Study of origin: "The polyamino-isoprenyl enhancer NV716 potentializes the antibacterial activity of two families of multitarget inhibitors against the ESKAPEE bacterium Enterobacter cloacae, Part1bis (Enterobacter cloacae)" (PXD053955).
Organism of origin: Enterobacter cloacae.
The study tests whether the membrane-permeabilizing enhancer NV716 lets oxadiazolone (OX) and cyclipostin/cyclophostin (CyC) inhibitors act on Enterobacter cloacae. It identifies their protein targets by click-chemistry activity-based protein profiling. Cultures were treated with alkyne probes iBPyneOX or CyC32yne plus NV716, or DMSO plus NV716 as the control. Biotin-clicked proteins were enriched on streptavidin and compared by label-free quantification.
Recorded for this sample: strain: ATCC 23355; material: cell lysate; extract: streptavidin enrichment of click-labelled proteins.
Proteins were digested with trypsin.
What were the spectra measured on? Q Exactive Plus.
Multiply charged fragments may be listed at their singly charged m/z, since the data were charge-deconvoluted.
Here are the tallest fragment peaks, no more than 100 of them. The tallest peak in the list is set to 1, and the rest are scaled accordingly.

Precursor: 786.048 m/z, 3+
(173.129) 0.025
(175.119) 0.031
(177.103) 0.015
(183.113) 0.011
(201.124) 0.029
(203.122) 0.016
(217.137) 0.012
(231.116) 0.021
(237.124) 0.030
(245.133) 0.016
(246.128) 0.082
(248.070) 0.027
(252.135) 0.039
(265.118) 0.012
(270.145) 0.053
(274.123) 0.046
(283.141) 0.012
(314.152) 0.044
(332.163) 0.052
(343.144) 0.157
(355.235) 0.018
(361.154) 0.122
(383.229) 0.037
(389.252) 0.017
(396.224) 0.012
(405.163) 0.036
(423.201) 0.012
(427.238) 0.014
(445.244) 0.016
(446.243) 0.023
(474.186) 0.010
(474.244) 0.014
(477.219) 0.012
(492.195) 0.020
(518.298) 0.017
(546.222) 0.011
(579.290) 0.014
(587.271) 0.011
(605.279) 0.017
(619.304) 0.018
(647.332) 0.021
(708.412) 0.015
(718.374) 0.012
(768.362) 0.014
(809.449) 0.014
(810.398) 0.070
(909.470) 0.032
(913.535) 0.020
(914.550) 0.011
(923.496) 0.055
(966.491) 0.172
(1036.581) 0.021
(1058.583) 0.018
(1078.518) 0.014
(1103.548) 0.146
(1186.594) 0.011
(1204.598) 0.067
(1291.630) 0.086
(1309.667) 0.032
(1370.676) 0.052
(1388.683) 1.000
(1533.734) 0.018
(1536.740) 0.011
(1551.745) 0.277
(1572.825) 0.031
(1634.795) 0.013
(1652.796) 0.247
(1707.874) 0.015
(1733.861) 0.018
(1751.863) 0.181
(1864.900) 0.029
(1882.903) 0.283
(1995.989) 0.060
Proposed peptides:
1) LSC[Carbamidomethyl]IMVTYPSTHGVYEETIR - 0.99
PTMs: carbamidomethylation on C3; Formula: C103H162N26O33S2; Calculated monoisotopic mass: 2355.1239 Da; Matched intensity: 87%; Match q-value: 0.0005; Protein: Glycine dehydrogenase (decarboxylating) (gcvP, A0A2T4XXP2); Taxon: Enterobacter cloacae; Observed mass: 2355.122 Da
What each peak is: 173.13 [a2] | 175.12 [y1] | 183.11 [b2-H2O] | 201.12 [b2] | 203.12 [MV-CO internal] | 217.14 [IM-CO internal] | 231.12 [MV internal] | 237.12 [TY-CO internal] | 245.13 [IM internal] | 246.13 [C[Carbamidomethyl]I-CO internal] | 248.07 [SC[Carbamidomethyl] internal] | 265.12 [TY internal] | 274.12 [C[Carbamidomethyl]I internal] | 314.15 [MVT-H2O internal] | 332.16 [MVT internal] | 343.14 [b3-H2O] | 361.15 [b3] | 389.25 [y3] | 405.16 [C[Carbamidomethyl]IM internal] | 423.20 [PSTH internal] | 446.24 [a4] | 474.24 [b4] | 492.20 [SC[Carbamidomethyl]IM internal] | 518.30 [y4] | 579.29 [PSTHGV internal] | 587.27 [b5-H2O] | 605.28 [b5] | 647.33 [y5] | 810.40 [y6] | 909.47 [y7] | 966.49 [y8] | 1078.52 [y18²⁺] | 1103.55 [y9] | 1186.59 [y10-H2O] | 1204.60 [y10] | 1291.63 [y11] | 1370.68 [y12-H2O] | 1388.68 [y12] | 1533.73 [y13-H2O] | 1551.75 [y13] | 1634.80 [y14-H2O] | 1652.80 [y14] | 1733.86 [y15-H2O] | 1751.86 [y15] | 1864.90 [y16-H2O] | 1882.90 [y16] | 1995.99 [y17]